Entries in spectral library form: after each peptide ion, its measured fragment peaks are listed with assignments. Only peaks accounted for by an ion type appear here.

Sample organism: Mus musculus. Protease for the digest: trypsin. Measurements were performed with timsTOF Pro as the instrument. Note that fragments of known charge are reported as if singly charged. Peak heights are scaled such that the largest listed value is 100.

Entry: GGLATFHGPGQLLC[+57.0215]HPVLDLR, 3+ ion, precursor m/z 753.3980
288.202	5	y2
356.724	6	y6++
425.243	13	y7++
503.745	7	b11-NH3++
516.311	10	y4
560.280	7	b12-NH3++
684.346	10	b7
712.432	66	y6
741.368	25	b8
759.422	11	y13++
787.927	14	y14++
849.502	16	y7
980.497	8	y17++
985.988	11	b19++
1009.531	12	y8
1023.494	7	b11
1711.894	23	y15
2258.187	100	parent
How sure: 0.99